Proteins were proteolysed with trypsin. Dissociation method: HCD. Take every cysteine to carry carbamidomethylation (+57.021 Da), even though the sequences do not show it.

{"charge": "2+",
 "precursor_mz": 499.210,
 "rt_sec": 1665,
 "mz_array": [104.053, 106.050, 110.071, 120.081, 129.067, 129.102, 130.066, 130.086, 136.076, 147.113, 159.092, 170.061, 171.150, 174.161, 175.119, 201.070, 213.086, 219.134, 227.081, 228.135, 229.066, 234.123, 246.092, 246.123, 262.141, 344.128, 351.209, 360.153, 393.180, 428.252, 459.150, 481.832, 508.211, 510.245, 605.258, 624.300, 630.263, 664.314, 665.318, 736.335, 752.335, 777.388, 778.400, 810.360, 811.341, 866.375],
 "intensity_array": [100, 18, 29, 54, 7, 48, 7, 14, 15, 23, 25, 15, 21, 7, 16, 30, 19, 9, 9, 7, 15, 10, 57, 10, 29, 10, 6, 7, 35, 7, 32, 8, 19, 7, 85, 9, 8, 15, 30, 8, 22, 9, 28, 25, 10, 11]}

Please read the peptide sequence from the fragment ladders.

Precursor m/z 499.210, charge 2+, neutral mass 996.405 Da.

Series: y; read from: C-terminus; start: water plus a proton (19.018):
y1 147.113: +128.095 = K
y2 262.141: +115.028 = D
y3 393.180: +131.039 = M
y4 508.211: +115.031 = D
y5 605.258: +97.047 = P
y6 752.335: +147.077 = F
y7 866.375: +114.040 = N
Interval from the last y ion to the full peptide (MH+): 131.04 = M

MNFPDMDK matches; calculated mass 996.404 Da.

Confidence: secure
Ions assigned: {"104.053": "M immonium", "120.081": "F immonium", "129.102": "y1-H2O", "130.086": "y1-NH3", "147.113": "y1", "213.086": "int(PD)", "229.066": "b2-NH3", "246.092": "b2", "262.141": "y2", "344.128": "int(PDM)", "393.180": "y3", "508.211": "y4", "605.258": "y5", "752.335": "y6", "866.375": "y7"}